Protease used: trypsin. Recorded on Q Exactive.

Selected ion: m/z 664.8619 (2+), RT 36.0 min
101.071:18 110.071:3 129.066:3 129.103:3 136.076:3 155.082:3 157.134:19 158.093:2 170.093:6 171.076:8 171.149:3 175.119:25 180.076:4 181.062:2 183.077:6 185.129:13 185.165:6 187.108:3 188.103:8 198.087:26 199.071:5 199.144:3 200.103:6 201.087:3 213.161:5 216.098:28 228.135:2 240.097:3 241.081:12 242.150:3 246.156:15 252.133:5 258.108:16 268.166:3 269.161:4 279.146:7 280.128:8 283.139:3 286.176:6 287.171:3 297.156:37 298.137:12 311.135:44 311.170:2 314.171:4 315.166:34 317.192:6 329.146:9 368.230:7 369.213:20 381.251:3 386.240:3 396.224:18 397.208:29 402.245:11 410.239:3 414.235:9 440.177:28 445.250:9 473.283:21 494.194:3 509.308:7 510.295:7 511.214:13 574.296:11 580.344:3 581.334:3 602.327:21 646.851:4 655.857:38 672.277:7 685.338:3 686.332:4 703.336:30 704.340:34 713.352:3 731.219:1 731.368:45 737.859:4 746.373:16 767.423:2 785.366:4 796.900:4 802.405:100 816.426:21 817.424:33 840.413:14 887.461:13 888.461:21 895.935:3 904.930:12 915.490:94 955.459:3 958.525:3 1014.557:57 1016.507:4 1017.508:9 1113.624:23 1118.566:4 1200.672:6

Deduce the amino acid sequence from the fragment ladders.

Charge 2+ and m/z 664.8619 put the neutral mass of the precursor at 1327.709 Da.

From the C-terminus, the y series, with water plus one proton (19.018) as its origin:
y1 175.119: +156.101 = R
y2 246.156: +71.037 = A
y? 402.245: +156.089 = a gap that could be R, or G + V
y? 473.283: +71.038 = A
y? 602.327: +129.044 = E
y? 731.368: +129.041 = E
y? 802.405: +71.037 = A
y? 915.490: +113.085 = L/I
y? 1014.557: +99.067 = V
y? 1113.624: +99.067 = V
From the final y ion to the full peptide (MH+): 215.09 = a gap that could be N + T, or Q + S

Stepping through the b ions from the N-terminus, beginning from a proton (1.007):
b2 216.098: +215.091 = a gap that could be N + T, or Q + S
b3 315.166: +99.068 = V
b4 414.235: +99.069 = V

What the steps support is {215.091}VVLAEEA{156.089}AR; they leave the rest open. Each L may be isoleucine.

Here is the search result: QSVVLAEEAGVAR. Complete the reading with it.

QS accounts for the 215.091 gap (calc. 215.091).
GV accounts for the 156.089 gap (calc. 156.090).
Calculated mass 1327.710 Da; observed 1327.709 Da.

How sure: 0.99
Fragment assignments: 802.405: y8; 915.490: y9; 1014.557: y10; 731.368: y7; 655.857: parent-H2O++; 297.156: b3-H2O; 315.166: b3; 397.208: b4-NH3; 216.098: b2; 198.087: b2-H2O; 175.119: y1; 1113.624: y11; 602.327: y6; 473.283: y5; 157.134: int(LA-CO); 396.224: b4-H2O; 101.071: a1; 258.108: int(EAG); 246.156: y2; 185.129: int(LA); 298.137: b3-NH3; 402.245: y4; 414.235: b4; 188.103: a2; 510.295: b5-NH3; 509.308: b5-H2O; 185.165: int(VL-CO); 183.077: int(AE-H2O); 286.176: int(SVV); 213.161: int(VL); 199.071: b2-NH3; 314.171: int(LAE); 129.066: int(AG); 713.352: y7-H2O; 171.149: int(VV-CO); 287.171: a3; 580.344: b6-H2O; 240.097: int(EAG-H2O); 187.108: int(SV); 201.087: int(AE); 199.144: int(VV); 386.240: a4; 268.166: int(SVV-H2O); 581.334: b6-NH3; 158.093: y1-NH3; 228.135: int(AGV)